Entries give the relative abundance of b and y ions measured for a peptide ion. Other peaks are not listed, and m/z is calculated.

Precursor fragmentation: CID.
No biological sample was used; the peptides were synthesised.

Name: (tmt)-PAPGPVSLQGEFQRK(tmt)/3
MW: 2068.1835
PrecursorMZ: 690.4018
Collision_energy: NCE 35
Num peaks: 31
327.223 1 b(1)
376.276 10 y(1)
398.260 34 b(2)
404.256 15 y(4)^2+
495.313 1 b(3)
497.288 2 y(6)^2+
552.334 13 b(4)
561.317 3 y(7)^2+
617.859 4 y(8)^2+
649.387 2 b(5)
660.435 2 y(3)
661.375 6 y(9)^2+
710.909 2 y(10)^2+
748.456 7 b(6)
759.435 6 y(11)^2+
787.946 10 y(12)^2+
807.504 4 y(4)
835.488 14 b(7)
836.473 100 y(13)^2+
847.465 8 b(14)^2+
871.991 16 y(14)^2+
936.546 1 y(5)
948.572 18 b(8)
993.568 6 y(6)
1076.630 3 b(9)
1121.626 3 y(7)
1234.711 2 y(8)
1262.694 6 b(11)
1321.743 3 y(9)
1517.864 2 y(11)
1671.938 1 y(13)

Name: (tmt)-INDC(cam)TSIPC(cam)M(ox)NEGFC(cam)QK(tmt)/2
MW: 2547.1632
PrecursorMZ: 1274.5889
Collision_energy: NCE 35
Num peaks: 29
376.276 2 y(1)
457.297 3 b(2)
504.334 2 y(2)
572.324 32 b(3)
664.365 6 y(3)
732.355 6 b(4)
811.433 2 y(4)
833.402 11 b(5)
858.391 1 y(12)^2+
868.455 22 y(5)
920.435 42 b(6)
988.930 3 y(14)^2+
997.497 7 y(6)
1033.519 93 b(7)
1111.540 8 y(7)
1130.571 1 b(8)
1258.576 2 y(8)
1290.602 2 b(9)
1418.606 1 y(9)
1437.637 1 b(10)
1515.659 100 y(10)
1551.680 2 b(11)
1628.743 5 y(11)
1680.723 5 b(12)
1715.775 4 y(12)
1737.744 1 b(13)
1816.823 1 y(13)
1884.813 1 b(14)
1976.854 9 y(14)

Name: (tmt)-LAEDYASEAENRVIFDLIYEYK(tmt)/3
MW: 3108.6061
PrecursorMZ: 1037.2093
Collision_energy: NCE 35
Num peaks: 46
343.254 7 b(1)
376.276 21 y(1)
414.291 5 b(2)
472.768 2 y(5)^2+
539.339 22 y(2)
543.334 16 b(3)
586.824 5 y(7)^2+
658.361 36 b(4)
660.358 3 y(8)^2+
668.382 14 y(3)
716.900 7 y(9)^2+
766.434 7 y(10)^2+
789.883 9 b(12)^2+
821.424 9 b(5)
831.445 33 y(4)
839.418 10 b(13)^2+
844.485 9 y(11)^2+
892.461 22 b(6)
895.960 14 b(14)^2+
901.506 67 y(12)^2+
944.529 19 y(5)
969.494 19 b(15)^2+
979.493 12 b(7)
1001.546 100 y(14)^2+
1027.007 41 b(16)^2+
1057.613 71 y(6)
1066.067 2 y(15)^2+
1083.549 24 b(17)^2+
1108.536 16 b(8)
1109.583 14 y(16)^2+
1140.091 12 b(18)^2+
1145.102 12 y(17)^2+
1172.640 9 y(7)
1179.573 7 b(9)
1221.623 16 b(19)^2+
1226.634 74 y(18)^2+
1284.147 22 y(19)^2+
1286.144 22 b(20)^2+
1308.616 26 b(10)
1319.708 14 y(8)
1348.668 19 y(20)^2+
1367.676 21 b(21)^2+
1384.187 12 y(21)^2+
1422.659 5 b(11)
1432.792 9 y(9)
1531.861 9 y(10)

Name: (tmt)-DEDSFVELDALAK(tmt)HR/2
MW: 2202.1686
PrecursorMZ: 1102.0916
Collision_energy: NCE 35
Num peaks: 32
345.197 4 b(1)
474.240 6 b(2)
576.856 2 y(8)^2+
589.267 33 b(3)
669.436 5 y(3)
676.299 6 b(4)
690.912 1 y(10)^2+
740.473 9 y(4)
807.962 29 y(12)^2+
823.367 13 b(5)
853.557 6 y(5)
865.475 5 y(13)^2+
922.436 16 b(6)
924.594 100 y(6)
929.997 29 y(14)^2+
946.506 6 b(13)^2+
1015.036 11 b(14)^2+
1039.621 14 y(7)
1051.478 22 b(7)
1152.705 16 y(8)
1164.562 9 b(8)
1279.589 64 b(9)
1281.748 17 y(9)
1350.626 6 b(10)
1380.816 8 y(10)
1463.710 3 b(11)
1527.885 5 y(11)
1534.747 3 b(12)
1614.917 29 y(12)
1729.943 4 y(13)
1858.986 4 y(14)
1892.005 4 b(13)

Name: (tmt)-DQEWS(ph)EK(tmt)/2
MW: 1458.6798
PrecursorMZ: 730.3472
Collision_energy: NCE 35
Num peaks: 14
345.197 35 b(1)
376.276 67 y(1)
473.256 31 b(2)
494.223 1 y(5)^2+
505.318 55 y(2)
558.252 71 y(6)^2+
602.298 52 b(3)
672.317 100 y(3)
788.378 10 b(4)
858.396 24 y(4)
955.376 7 b(5)
987.439 17 y(5)
1084.419 14 b(6)
1115.497 9 y(6)

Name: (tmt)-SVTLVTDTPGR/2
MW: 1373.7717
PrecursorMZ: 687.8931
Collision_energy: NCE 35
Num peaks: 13
317.202 7 b(1)
329.193 3 y(3)
416.271 7 b(2)
429.738 2 y(8)^2+
430.241 15 y(4)
517.318 10 b(3)
529.796 100 y(10)^2+
630.402 10 b(4)
646.315 1 y(6)
745.384 5 y(7)
858.468 4 y(8)
959.516 9 y(9)
1058.584 5 y(10)

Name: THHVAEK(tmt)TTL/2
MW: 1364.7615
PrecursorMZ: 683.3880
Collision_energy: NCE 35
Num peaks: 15
239.114 10 b(2)
376.173 5 b(3)
475.241 9 b(4)
516.793 17 b(7)^2+
546.278 3 b(5)
564.335 52 y(8)^2+
567.317 12 b(8)^2+
617.841 100 b(9)^2+
675.321 26 b(6)
691.455 3 y(4)
820.498 5 y(5)
891.535 21 y(6)
990.603 10 y(7)
1127.662 17 y(8)
1234.674 3 b(9)

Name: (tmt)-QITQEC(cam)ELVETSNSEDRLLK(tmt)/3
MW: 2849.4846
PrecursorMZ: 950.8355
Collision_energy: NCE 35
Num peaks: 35
358.229 27 b(1)
376.276 64 y(1)
379.776 64 y(4)^2+
437.290 18 y(5)^2+
471.313 36 b(2)
489.360 18 y(2)
572.361 18 b(3)
602.444 27 y(3)
645.864 9 y(9)^2+
696.388 18 y(10)^2+
700.419 36 b(4)
758.545 27 y(4)
760.910 18 y(11)^2+
810.444 18 y(12)^2+
829.462 36 b(5)
866.986 36 y(13)^2+
873.572 45 y(5)
931.507 55 y(14)^2+
989.492 9 b(6)
1002.615 9 y(6)
1011.522 36 y(15)^2+
1076.044 18 y(16)^2+
1089.646 9 y(7)
1118.535 27 b(7)
1125.031 9 b(17)^2+
1181.573 9 b(18)^2+
1190.597 91 y(18)^2+
1231.619 27 b(8)
1238.115 27 b(19)^2+
1247.139 100 y(19)^2+
1290.721 9 y(9)
1330.687 27 b(9)
1391.769 18 y(10)
1459.730 18 b(10)
1520.812 9 y(11)

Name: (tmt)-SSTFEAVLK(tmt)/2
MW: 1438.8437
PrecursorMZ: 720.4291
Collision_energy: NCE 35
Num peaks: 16
317.202 18 b(1)
376.276 87 y(1)
404.234 17 b(2)
489.360 100 y(2)
505.282 30 b(3)
588.428 46 y(3)
652.350 33 b(4)
659.465 85 y(4)
781.393 84 b(5)
788.508 38 y(5)
852.430 74 b(6)
935.576 45 y(6)
951.498 93 b(7)
1036.624 23 y(7)
1064.583 59 b(8)
1123.656 33 y(8)

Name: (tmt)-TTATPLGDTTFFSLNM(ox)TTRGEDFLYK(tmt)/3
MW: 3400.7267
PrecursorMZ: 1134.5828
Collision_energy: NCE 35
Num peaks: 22
376.276 8 y(1)
503.303 8 b(3)
539.339 8 y(2)
604.350 31 b(4)
799.492 77 y(4)
914.518 8 y(5)
960.490 8 y(14)^2+
986.536 31 b(8)
1043.561 8 y(6)
1087.583 8 b(9)
1100.583 15 y(7)
1107.559 100 y(16)^2+
1208.606 23 y(18)^2+
1244.615 8 b(21)^2+
1294.631 8 y(20)^2+
1302.128 85 b(22)^2+
1399.699 77 y(22)^2+
1432.205 15 b(24)^2+
1450.223 15 y(23)^2+
1485.741 15 y(24)^2+
1513.736 23 b(25)^2+
1536.265 8 y(25)^2+

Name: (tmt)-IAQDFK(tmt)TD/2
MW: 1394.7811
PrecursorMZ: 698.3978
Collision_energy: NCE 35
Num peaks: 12
343.254 28 b(1)
414.291 17 b(2)
542.350 14 b(3)
581.355 33 b(6)^2+
592.350 10 y(3)
631.879 28 b(7)^2+
657.377 100 b(4)
739.419 95 y(4)
804.445 7 b(5)
854.446 19 y(5)
982.504 12 y(6)
1053.541 57 y(7)